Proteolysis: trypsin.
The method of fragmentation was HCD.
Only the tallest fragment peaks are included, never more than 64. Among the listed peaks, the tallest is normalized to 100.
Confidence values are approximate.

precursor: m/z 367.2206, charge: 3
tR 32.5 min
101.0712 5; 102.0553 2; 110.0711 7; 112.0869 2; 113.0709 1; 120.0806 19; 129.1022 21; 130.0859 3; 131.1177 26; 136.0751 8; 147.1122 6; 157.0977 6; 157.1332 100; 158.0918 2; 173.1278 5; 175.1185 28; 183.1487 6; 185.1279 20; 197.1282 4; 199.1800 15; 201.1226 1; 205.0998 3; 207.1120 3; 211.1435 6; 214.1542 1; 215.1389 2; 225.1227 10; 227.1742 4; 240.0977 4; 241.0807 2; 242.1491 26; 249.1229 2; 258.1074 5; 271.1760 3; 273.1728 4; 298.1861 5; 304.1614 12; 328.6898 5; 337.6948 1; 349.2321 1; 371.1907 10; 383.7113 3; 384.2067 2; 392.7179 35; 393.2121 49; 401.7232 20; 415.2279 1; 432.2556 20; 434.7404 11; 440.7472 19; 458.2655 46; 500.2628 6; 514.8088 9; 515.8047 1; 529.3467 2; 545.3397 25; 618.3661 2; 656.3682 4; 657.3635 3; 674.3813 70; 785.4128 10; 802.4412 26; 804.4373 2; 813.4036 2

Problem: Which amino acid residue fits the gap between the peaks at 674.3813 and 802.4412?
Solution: Difference 128.0599, in line with glutamine (Q) (residue mass 128.0586).

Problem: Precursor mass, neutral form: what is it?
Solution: Result 1098.640 Da; calc: (m/z − 1.00728) × 3.

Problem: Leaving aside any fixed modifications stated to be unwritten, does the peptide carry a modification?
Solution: No reportable modification.

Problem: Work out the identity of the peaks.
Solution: 175.1185 y1 | 304.1614 y2 | 432.2556 y3 | 545.3397 y4 | 273.1728 y4 2+ | 674.3813 y5 | 337.6948 y5 2+ | 802.4412 y6 | 401.7232 y6 2+ | 458.2655 y7 2+ | 514.8088 y8 2+ | 185.1279 b2 | 158.0918 y1-NH3 | 415.2279 y3-NH3 | 656.3682 y5-H2O | 328.6898 y5-H2O 2+ | 785.4128 y6-NH3 | 392.7179 y6-H2O 2+ | 393.2121 y6-NH3 2+ | 157.1332 a2 | 199.1800 int LL-CO | 214.1542 int LQ-CO | 227.1742 int LL | 240.0977 int QE-H2O | 242.1491 int LQ | 258.1074 int QE | 371.1907 int LQE | 101.0712 Imm-Q | 102.0553 Imm-E | 112.0869 Imm-R-NH3

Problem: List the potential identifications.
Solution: ALLQEIKER
Probability: 99%

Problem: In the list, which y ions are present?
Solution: y1, y2, y3, y4, y5, y6, y7 and y8.

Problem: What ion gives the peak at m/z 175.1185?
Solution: m/z 175.1185, ion y1, the last residue (R), charge 1+.

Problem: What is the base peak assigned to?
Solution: Ion: a2. m/z: 157.1332. Corresponds to the first 2 residues (AL), charge 1+, minus CO.

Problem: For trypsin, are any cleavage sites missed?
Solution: Missed cleavages: 1; C-terminal to K7.